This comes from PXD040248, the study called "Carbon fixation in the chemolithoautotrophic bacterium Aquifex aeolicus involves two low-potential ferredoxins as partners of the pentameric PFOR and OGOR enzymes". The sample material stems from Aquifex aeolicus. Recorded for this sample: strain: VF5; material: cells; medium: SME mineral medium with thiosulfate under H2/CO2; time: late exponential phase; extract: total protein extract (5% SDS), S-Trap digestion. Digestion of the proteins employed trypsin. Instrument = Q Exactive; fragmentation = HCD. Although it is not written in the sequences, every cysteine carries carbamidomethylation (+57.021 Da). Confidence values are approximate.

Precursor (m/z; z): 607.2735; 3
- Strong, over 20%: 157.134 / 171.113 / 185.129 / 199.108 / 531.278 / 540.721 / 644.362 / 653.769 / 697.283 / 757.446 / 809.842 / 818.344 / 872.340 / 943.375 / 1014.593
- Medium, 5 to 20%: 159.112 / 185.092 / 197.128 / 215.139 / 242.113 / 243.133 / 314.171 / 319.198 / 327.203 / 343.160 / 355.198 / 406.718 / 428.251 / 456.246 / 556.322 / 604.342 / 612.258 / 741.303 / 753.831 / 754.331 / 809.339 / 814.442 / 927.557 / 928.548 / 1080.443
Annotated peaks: {"y4": 612.26, "y5": 741.30, "y6": 872.34, "y7": 943.38, "y8": 1080.44, "y8++": 540.72, "y10++": 653.77, "y11++": 697.28, "y12++": 753.83, "y13++": 818.34, "b2": 185.13, "b3": 314.17, "y13-H2O++": 809.34, "y13-NH3++": 809.84, "a2": 157.13, "int. SP": 185.09, "int. IE-CO": 215.14, "int. IE": 243.13, "y12++ M+1": 754.33}
Candidate: AIEISPEHAMEYCNR (prob. 0.99)
Calculated mass: 1818.8029 Da
Precursor error: -2.3 ppm
Matched intensity: 58%
Bonds covered: 9 of 14
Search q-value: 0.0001
Source protein: Peptidyl-tRNA hydrolase (pth, O66677)
Protein positions: 174-188
Order not shown by the fragments: A1-I2, P6-E7, Y12-R15
Probably mixed in: TPSGIIIPDTAK, charge 2, m/z 606.85; its peaks: b2 199.11, y3 319.20, b4 343.16, b5 456.25, y5 531.28, y6 644.36, y7 757.45, y9 927.56